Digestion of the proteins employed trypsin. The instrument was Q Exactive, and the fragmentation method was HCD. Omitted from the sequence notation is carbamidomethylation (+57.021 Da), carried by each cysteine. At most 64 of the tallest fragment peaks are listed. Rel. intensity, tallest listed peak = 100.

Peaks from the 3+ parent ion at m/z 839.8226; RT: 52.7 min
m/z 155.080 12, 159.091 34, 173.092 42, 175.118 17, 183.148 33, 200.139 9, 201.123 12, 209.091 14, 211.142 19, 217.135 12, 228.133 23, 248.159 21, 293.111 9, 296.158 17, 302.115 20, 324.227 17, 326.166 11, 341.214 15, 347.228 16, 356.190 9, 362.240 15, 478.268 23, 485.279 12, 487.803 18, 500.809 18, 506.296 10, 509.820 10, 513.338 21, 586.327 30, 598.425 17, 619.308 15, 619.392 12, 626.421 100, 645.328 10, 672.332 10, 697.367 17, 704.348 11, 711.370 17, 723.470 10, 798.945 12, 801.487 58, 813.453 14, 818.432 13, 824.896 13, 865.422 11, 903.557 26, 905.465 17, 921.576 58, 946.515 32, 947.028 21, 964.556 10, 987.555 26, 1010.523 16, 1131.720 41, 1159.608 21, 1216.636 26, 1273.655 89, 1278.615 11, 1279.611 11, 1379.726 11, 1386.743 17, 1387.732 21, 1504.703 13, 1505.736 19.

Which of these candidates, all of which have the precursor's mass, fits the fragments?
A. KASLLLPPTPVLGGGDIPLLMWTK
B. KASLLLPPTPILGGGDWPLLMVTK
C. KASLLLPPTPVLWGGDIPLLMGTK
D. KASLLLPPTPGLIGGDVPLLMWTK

Answer: B
Matched b and y ion counts: 10 for A, 19 for B, 11 for C and 13 for D.

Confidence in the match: near certain, 99%
Peaks accounted for: b6 (626.421), y12 (1273.655), y7 (801.487), b9 (921.576), b11 (1131.720), Imm-W (159.091), LP-CO internal (183.148), y18^2 (946.515), b9-H2O (903.557), y11 (1216.636), y8 (987.555), y4 (478.268), LGG internal (228.133), y10 (1159.608), b5 (513.338), y2 (248.159), DW internal (302.115), LP internal (211.142), b10-H2O^2 (500.809), y13 (1386.743), a6 (598.425), LLP internal (324.227), PPT internal (296.158), y3 (347.228), b7^2 (362.240), y15^2 (798.945), y8-H2O^2 (485.279), SL internal (201.123), PPTPI internal (506.296), b7 (723.470), b10^2 (509.820), b2 (200.139)